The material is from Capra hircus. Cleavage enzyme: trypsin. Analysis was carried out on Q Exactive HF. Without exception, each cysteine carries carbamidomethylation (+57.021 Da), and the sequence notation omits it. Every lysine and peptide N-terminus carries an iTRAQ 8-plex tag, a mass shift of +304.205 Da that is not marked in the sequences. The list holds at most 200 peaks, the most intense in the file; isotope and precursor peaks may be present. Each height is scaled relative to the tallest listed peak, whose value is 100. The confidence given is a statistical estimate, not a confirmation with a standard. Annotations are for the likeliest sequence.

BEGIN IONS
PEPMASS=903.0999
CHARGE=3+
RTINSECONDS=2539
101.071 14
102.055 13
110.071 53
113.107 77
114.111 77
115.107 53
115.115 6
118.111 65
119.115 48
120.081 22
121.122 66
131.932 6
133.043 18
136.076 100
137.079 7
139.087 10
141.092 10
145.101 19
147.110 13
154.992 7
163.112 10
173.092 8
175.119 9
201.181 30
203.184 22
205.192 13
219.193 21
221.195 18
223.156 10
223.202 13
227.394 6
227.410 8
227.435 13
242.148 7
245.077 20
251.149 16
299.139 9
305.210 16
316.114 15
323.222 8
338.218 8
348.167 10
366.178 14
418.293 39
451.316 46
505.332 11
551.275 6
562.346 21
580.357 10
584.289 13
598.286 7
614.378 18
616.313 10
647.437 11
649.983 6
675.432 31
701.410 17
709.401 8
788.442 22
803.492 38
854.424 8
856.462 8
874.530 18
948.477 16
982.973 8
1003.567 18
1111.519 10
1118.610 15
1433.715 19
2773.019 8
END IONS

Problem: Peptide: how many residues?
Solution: 18 residues.

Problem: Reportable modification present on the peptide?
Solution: No, there is none to report.

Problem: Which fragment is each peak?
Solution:
101.07 immonium Q
102.06 immonium E
113.11 reporter
114.11 reporter
115.11 reporter
115.12 reporter
118.11 reporter
119.12 reporter
121.12 reporter
133.04 immonium C(cam)
136.08 immonium Y
137.08 immonium Y 13C
242.15 int. LQ
245.08 int. ED
305.21 cleaved tag
316.11 int. AED
418.29 b(1)
451.32 y(1)
505.33 b(2)
562.35 b(3)
614.38 y(2)
647.44 a(4)
675.43 b(4)
701.41 y(3)
788.44 y(4)
803.49 b(5)
874.53 b(6)
948.48 y(5)
1003.57 b(7)
1111.52 y(6)
1118.61 b(8)
1433.72 b(11)

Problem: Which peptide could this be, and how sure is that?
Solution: ISGLQAEDEADYYCSSYK (prob. 0.99)

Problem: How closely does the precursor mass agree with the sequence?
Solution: The calculated m/z comes out at 903.1054, for an error of -6.1 ppm.

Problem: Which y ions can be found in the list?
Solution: y1, y2, y3, y4, y5 and y6.

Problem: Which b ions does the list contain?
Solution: b1, b2, b3, b4, b5, b6, b7, b8 and b11.

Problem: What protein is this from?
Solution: Ig-like domain-containing protein (A0A452DPJ3), residues 96 to 113 (shared; other genes: 1).